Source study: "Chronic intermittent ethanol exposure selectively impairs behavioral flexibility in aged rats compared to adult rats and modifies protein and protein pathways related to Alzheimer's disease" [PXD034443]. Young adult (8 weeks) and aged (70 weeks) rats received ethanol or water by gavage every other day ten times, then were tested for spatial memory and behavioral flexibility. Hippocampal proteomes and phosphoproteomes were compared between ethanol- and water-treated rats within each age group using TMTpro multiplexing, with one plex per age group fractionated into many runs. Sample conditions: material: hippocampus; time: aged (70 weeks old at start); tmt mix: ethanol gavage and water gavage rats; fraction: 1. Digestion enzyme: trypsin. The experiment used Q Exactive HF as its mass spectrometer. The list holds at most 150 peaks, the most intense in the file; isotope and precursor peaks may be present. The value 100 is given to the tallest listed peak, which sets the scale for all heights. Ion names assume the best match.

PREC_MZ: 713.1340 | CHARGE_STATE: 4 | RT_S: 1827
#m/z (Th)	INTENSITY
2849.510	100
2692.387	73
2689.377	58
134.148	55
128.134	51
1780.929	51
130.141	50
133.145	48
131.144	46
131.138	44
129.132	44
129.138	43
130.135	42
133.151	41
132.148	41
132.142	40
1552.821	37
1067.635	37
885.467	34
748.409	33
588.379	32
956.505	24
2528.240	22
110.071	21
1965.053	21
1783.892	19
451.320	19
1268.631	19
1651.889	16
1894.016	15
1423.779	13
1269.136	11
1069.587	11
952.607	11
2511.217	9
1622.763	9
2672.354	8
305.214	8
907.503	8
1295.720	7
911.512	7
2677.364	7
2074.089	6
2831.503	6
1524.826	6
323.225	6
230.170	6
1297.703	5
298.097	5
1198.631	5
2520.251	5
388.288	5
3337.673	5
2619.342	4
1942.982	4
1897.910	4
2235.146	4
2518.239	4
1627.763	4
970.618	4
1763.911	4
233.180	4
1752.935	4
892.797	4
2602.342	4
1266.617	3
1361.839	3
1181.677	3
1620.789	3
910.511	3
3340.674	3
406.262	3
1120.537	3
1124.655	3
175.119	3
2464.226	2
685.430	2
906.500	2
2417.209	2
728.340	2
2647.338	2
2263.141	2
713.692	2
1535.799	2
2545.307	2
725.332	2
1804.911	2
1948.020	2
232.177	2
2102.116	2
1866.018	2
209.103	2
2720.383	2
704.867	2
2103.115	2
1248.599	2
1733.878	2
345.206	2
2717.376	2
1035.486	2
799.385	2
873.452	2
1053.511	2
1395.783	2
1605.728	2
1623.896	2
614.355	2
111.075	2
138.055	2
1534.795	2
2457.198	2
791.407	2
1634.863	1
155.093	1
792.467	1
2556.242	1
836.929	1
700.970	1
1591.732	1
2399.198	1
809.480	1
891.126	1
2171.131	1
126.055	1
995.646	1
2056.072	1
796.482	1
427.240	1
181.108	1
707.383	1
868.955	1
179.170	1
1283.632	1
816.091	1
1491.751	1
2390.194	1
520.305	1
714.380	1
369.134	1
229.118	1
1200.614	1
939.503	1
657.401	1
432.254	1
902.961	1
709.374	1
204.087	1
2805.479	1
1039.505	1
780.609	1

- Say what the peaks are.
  [(451.320, "y1"), (588.379, "y2"), (748.409, "y3"), (885.467, "y4"), (956.505, "y5"), (1069.587, "y6"), (1198.631, "y7"), (1297.703, "y8"), (1897.910, "y14"), (406.262, "b1"), (520.305, "b2"), (952.607, "b3"), (1067.635, "b4"), (1124.655, "b5"), (1181.677, "b6"), (1295.720, "b7"), (1423.779, "b8"), (1552.821, "b9"), (1651.889, "b10"), (1780.929, "b11"), (1894.016, "b12"), (1965.053, "b13"), (2102.116, "b14"), (2399.198, "b16"), (704.867, "y9-H2O++"), (1535.799, "b9-NH3"), (1634.863, "b10-NH3"), (1763.911, "b11-NH3"), (1948.020, "b13-NH3"), (1395.783, "a8"), (1524.826, "a9"), (1623.896, "a10"), (1752.935, "a11"), (1866.018, "a12"), (2849.510, "precursor"), (181.108, "AH-CO internal"), (209.103, "AH internal"), (229.118, "EV internal"), (298.097, "HC[Carbamidomethyl] internal"), (369.134, "AHC[Carbamidomethyl] internal"), (110.071, "Imm-H"), (305.214, "whole tag"), (128.134, "tag reporter"), (129.132, "tag reporter"), (129.138, "tag reporter"), (130.135, "tag reporter"), (130.141, "tag reporter"), (131.138, "tag reporter"), (131.144, "tag reporter"), (132.142, "tag reporter"), (132.148, "tag reporter"), (133.145, "tag reporter"), (133.151, "tag reporter"), (134.148, "tag reporter"), (111.075, "Imm-H isotope"), (2103.115, "b14 isotope")]

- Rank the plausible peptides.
  [TMTpro]-TNK[TMTpro]N[Deamidated]GGNQEVEIAHC[Carbamidomethyl]HK[TMTpro]
ID confidence: near certain